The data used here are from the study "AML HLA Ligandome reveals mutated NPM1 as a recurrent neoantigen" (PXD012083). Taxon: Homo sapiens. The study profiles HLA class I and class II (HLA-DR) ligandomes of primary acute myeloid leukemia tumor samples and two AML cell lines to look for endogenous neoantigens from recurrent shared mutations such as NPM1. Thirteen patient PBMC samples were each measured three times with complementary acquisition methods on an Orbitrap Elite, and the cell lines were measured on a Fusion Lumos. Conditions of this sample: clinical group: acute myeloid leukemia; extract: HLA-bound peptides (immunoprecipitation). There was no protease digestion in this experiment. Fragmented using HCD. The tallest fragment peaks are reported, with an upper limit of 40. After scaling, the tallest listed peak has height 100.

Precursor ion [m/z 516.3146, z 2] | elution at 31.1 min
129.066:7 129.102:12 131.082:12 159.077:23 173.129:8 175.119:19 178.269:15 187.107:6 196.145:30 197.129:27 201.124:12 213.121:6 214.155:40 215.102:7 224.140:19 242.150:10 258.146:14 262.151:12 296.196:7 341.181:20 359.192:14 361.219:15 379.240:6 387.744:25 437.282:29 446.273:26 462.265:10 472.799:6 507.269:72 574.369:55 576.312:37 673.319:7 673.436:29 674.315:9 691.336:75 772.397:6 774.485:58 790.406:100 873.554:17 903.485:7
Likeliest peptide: SAVTVKSAIR
Certainty: 0.99
Modified residues: none
Elemental formula: C44H82N14O14
Monoisotopic mass: 1030.6135 Da
Precursor mass error: +1.1 ppm
Backbone bonds with an ion: 7 of 9
Source protein: Large ribosomal subunit protein eL43 (RPL37A, P61513)
Taxon: Homo sapiens
Annotation:
774.485: y7
574.369: y5
673.436: y6
437.282: y8 2+
446.273: y4
387.744: y7 2+
159.077: b2
341.181: b4-H2O
175.119: y1
873.554: y8
359.192: b4
258.146: b3
131.082: a2
472.799: y9 2+
Looks chimeric with: QIVDNTVSR [z=2] - b2 242.150, y2 262.151, y3 361.219, y4 462.265, y5 576.312, y6 691.336, y7 790.406, y8 903.485